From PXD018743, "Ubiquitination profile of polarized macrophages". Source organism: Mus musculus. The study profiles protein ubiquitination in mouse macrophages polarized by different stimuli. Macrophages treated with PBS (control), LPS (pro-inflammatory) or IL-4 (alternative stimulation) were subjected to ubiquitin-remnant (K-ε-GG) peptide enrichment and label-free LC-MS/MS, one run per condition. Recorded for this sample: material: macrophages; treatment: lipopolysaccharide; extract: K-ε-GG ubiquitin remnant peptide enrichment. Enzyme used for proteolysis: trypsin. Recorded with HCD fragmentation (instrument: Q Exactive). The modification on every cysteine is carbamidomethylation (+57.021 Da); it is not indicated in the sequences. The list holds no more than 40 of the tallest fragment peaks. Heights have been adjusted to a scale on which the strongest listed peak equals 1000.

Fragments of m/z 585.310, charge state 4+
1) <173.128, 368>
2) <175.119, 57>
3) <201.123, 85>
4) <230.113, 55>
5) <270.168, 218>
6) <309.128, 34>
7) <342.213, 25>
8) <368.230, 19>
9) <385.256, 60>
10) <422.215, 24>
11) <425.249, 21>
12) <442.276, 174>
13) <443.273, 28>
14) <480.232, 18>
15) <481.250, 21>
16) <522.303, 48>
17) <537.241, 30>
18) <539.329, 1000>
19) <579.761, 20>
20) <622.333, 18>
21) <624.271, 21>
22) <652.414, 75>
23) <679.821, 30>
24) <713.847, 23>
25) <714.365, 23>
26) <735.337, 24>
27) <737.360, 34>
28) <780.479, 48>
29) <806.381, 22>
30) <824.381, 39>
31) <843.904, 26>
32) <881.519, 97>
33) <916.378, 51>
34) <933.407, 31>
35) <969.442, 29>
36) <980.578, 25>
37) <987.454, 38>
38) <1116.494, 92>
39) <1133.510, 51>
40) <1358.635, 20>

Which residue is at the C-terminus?
That is arginine (R).

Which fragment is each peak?
y1 +R = 175.12, y3 +PI = 385.26, y4 +G = 442.28, y5 +P = 539.33, y5++ = 270.17, y6 +L = 652.41, y7 +Q = 780.48, y8 +T = 881.52, y9 +V = 980.58, b2 +TV = 201.12, b6 = 622.33, b7 +D = 737.36, b8 +S = 824.38, b9 +Y = 987.45, b10 +E = 1116.49, b11 +K(+114.04) = 1358.64, b11++ = 679.82, b14++ +VTQ = 843.90, y3-NH3 = 368.23, y4-NH3 = 425.25, y5-NH3 = 522.30, b8-H2O = 806.38, b9-H2O = 969.44, a2 = 173.13, internal TQ = 230.11, internal NGH = 309.13, internal K(+114.04)V = 342.21, internal NGHL = 422.22

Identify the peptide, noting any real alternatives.
TVNGHLDSYEK(+114.04)VTQLPGPIR
Confidence: 99%
Could also be: n/a

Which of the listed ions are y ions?
y1, y3, y4, y5, y6, y7, y8 and y9.

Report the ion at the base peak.
Ion: y5. m/z: 539.329. Corresponds to the last 5 residues (PGPIR), charge 1+.

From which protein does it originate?
Suppressor of cytokine signaling 3 (Socs3, O35718), residues 196 to 215.

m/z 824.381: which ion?
The peak at m/z 824.381 is the ion b8, which here means the first 8 residues (TVNGHLDS), charge 1+.